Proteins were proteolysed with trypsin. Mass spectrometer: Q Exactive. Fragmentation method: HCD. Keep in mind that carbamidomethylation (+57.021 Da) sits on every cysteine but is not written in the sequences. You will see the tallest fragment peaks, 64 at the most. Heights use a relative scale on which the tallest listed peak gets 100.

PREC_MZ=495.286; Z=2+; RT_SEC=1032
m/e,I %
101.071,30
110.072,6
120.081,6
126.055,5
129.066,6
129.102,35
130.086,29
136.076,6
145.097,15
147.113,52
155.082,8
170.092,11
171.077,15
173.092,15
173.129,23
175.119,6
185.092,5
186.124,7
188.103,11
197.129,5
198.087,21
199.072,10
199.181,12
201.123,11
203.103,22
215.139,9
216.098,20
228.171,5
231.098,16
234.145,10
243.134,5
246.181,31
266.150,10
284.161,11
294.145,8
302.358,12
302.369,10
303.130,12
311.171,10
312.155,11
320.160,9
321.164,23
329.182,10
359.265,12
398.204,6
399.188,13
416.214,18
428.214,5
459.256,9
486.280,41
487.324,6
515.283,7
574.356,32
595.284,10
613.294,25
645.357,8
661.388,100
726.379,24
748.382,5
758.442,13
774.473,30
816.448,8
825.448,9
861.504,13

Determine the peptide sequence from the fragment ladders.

Precursor (2+) at m/z 495.286: neutral mass 988.557 Da.

y ions read from the C-terminal end; the starting point is water plus a proton (19.018):
y1 147.113: +128.095 = K
y2 246.181: +99.068 = V
y3 359.265: +113.084 = L/I
y4 487.324: +128.059 = Q
y5 574.356: +87.032 = S
y6 661.388: +87.032 = S
y7 774.473: +113.085 = L/I
y8 861.504: +87.031 = S
The gap from the last y ion to the whole peptide (MH+) is 128.06, which corresponds to Q

Series: b; read from: N-terminus; start: a proton (1.007):
b2 216.098: +215.091 = possibly N + T, or Q + S (order not shown)
b3 329.182: +113.084 = L/I
b4 416.214: +87.032 = S

Record: peptide QSISSQIVK, matched; mass 988.555 Da, calculated. The steps do not tell L from I, so the letters chosen there are not shown by the ladders.

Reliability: very strong
Annotation: y1 at 147.113 | y2 at 246.181 | y3 at 359.265 | y4 at 487.324 | y5 at 574.356 | y6 at 661.388 | y7 at 774.473 | y8 at 861.504 | b2 at 216.098 | b3 at 329.182 | b4 at 416.214 | y1-H2O at 129.102 | y1-NH3 at 130.086 | y2-H2O at 228.171 | b2-H2O at 198.087 | b2-NH3 at 199.072 | b3-H2O at 311.171 | b3-NH3 at 312.155 | b4-H2O at 398.204 | b4-NH3 at 399.188 | b6-H2O at 613.294 | b7-H2O at 726.379 | b8-H2O at 825.448 | a1 at 101.071 | a2 at 188.103 | precursor-H2O 2+ at 486.280 | int(SI-CO) at 173.129 | int(SI) at 201.123 | int(SSQ) at 303.130